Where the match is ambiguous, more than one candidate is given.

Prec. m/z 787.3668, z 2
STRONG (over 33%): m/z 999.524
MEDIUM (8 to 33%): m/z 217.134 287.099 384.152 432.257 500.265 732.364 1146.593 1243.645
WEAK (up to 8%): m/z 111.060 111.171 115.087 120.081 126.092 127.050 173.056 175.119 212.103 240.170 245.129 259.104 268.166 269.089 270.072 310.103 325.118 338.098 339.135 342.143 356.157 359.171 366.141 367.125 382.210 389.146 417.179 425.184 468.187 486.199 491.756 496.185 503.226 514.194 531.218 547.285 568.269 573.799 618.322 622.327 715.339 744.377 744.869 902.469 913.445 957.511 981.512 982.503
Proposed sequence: GDNPFPK[Malonyl]NADGTVR (0.99)
PTMs: malonylation on K7
Elemental formula: C66H100N20O25
Monoisotopic mass: 1572.7168 Da
Mass error: +1.4 ppm
Intensity explained: 28%
Bond coverage: 9 of 13
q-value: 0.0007
From protein: Aldo-keto reductase family 1 member A1 (Akr1a1, Q9JII6)
Position in protein: 121-134
Protein's organism: Mus musculus
Neutral mass: 1572.719 Da
Stretches of unproven order: G1-D2, P6-K7, G11-V13
What each peak is:
  120.081 immonium F
  173.056 b2+
  175.119 y1+
  259.104 a3+
  269.089 b3-H2O+
  270.072 b3-NH3+
  287.099 b3+
  356.157 a4+
  359.171 internal NPF
  366.141 b4-H2O+
  367.125 b4-NH3+
  384.152 b4+
  432.257 y4+
  503.226 a5+
  514.194 b5-NH3+
  531.218 b5+
  547.285 y5+
  618.322 y6+
  715.339 y7-NH3+
  732.364 y7+

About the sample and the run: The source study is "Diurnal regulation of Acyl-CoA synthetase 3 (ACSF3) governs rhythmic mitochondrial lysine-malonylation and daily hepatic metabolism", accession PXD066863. This sample is of Mus musculus origin. The study asks how the mitochondrial enzyme ACSF3 drives daily rhythms of protein lysine malonylation and hepatic metabolism. Livers from control shRNA and Acsf3 knockdown mice were collected around the clock, spiked with a common heavy SILAC liver reference, and malonylated peptides were enriched and quantified. Protease for the digest: trypsin. For these measurements the instrument was Orbitrap Exploris 480 and fragmentation was done by HCD.